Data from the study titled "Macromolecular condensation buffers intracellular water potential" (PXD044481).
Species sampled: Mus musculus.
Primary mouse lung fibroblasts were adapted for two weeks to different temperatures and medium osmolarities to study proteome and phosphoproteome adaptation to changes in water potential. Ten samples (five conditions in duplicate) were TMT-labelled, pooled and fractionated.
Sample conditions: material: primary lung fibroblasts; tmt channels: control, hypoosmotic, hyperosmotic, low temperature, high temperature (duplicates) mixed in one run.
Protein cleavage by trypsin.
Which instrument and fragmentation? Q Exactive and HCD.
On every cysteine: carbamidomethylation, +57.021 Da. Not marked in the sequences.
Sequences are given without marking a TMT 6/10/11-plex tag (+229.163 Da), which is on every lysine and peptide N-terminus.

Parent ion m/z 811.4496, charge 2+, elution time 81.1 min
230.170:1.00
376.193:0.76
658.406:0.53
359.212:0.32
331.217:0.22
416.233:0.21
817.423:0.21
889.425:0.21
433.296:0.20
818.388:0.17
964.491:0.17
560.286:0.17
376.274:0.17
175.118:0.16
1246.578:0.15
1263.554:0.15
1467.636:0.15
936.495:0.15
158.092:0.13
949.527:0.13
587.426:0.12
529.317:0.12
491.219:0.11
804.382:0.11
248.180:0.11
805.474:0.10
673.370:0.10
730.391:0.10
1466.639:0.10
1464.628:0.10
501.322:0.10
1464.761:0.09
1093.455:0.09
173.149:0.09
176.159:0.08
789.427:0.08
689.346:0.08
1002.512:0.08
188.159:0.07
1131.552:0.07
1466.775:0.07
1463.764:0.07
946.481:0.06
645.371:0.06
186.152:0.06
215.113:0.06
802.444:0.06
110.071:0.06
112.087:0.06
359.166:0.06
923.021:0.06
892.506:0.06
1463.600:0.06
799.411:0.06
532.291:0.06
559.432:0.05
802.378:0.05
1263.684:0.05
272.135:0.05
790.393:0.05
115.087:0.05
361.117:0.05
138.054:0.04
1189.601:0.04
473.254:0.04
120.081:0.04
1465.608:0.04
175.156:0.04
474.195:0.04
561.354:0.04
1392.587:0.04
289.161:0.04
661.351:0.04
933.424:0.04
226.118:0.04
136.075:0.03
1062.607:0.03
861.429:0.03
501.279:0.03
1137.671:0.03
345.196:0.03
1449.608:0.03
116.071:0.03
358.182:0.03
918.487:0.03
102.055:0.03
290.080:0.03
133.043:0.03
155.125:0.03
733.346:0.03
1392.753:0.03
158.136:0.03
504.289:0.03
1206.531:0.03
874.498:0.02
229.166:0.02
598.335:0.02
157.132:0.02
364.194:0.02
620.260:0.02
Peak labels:
y(1) +K: 376.27
y(2) +G: 433.30
y(3) +Q: 561.35
y(4) +P: 658.41
y(5) +F: 805.47
y(6) +S: 892.51
y(7) +G: 949.53
y(8) +L: 1062.61
y(11) +GGS: 1263.68
b(1) +E: 359.21
b(2) +G: 416.23
b(3) +G: 473.25
b(4) +S: 560.29
b(5) +L: 673.37
b(6) +G: 730.39
b(7) +S: 817.42
b(8) +F: 964.49
b(10) +PQ: 1189.60
y(6)-H2O: 874.50
b(7)-H2O: 799.41
b(8)-H2O: 946.48
a(1): 331.22
a(4): 532.29
a(5): 645.37
a(7): 789.43
a(8): 936.50
parent-H2O++: 802.44
imm E: 102.06
imm F: 120.08
intact tag: 230.17
Interpretation: EGGSLGSFPQGK
Est. probability: 0.99
Bond coverage: 11 of 11
Taxon: Mus musculus
Order not shown by the fragments: none
Probable co-eluting peptide: EGICEALEDSGGR (2+), giving y(1) 175.12, y(3) 289.16, y(4) 376.19, y(5) 491.22, b(3) 529.32, y(6) 620.26, b(4) 689.35, y(7) 733.35, y(8) 804.38, b(5) 818.39, b(6) 889.43, y(9) 933.42, b(7) 1002.51, y(10) 1093.46, b(8) 1131.55, y(11) 1206.53, b(9) 1246.58, y(12) 1263.55